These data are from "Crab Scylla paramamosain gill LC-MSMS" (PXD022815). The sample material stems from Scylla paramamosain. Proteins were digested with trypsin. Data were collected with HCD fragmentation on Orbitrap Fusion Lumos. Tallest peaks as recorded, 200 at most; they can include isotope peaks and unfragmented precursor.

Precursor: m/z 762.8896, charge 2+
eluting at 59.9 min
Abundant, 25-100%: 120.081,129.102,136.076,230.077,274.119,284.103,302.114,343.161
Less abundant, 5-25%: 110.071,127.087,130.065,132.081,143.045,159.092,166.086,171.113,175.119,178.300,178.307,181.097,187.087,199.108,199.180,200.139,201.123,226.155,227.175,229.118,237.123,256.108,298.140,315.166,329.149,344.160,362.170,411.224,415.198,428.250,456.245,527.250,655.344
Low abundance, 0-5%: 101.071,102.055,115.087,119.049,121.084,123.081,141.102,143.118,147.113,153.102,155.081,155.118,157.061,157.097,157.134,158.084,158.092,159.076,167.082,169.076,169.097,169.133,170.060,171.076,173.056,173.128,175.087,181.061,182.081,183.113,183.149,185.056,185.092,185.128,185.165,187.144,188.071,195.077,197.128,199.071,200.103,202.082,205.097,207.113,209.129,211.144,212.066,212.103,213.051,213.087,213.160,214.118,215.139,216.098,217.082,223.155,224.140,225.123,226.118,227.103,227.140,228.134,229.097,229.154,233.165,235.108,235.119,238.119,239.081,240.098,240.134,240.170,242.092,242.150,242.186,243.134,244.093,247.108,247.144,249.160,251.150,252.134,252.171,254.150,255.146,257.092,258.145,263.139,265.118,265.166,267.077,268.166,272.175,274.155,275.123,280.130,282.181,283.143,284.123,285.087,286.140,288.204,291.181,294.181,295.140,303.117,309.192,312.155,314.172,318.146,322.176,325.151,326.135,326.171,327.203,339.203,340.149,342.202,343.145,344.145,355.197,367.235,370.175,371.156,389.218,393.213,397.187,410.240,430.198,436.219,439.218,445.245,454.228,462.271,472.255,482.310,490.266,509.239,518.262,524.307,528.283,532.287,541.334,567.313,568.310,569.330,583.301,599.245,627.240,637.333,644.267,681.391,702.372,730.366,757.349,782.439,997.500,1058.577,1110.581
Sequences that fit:
* DWIIDNIKPTYF (99%)
Modifications: none
Molecular formula: C74H105N15O20
Theoretical neutral mass: 1523.7660 Da
Backbone bonds with an ion: 9 of 11
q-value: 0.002
Neutral mass: 1523.765 Da
Assignments: {"120.081": "F immonium", "121.084": "F immonium isotope", "136.076": "Y immonium", "159.092": "W immonium", "166.086": "y1", "171.113": "int(PT-CO)", "181.097": "int(PT-H2O)", "199.108": "int(PT)", "199.180": "int(II-CO)", "200.139": "int(NI-CO)", "201.123": "int(ID-CO)", "202.082": "int(DN-CO)", "226.155": "int(KP)", "227.175": "int(II)", "228.134": "int(NI)", "229.118": "int(ID)", "230.077": "int(DN)", "237.123": "int(TY-CO)", "242.186": "int(IK)", "247.108": "int(TY-H2O)", "265.118": "int(TY)", "274.119": "a2", "275.123": "a2 isotope", "284.103": "b2-H2O", "302.114": "b2", "303.117": "b2 isotope", "309.192": "int(KPT-H2O)", "327.203": "int(KPT)", "329.149": "y2", "342.202": "int(IID)", "343.161": "int(IDN)", "344.160": "int(PTY-H2O)", "362.170": "int(PTY)", "397.187": "b3-H2O", "415.198": "b3", "430.198": "y3", "456.245": "int(IIDN)", "490.266": "int(KPTY)", "509.239": "y4-H2O", "527.250": "y4", "528.283": "b4", "637.333": "y5-H2O", "655.344": "y5", "757.349": "b6", "997.500": "y8", "1110.581": "y9"}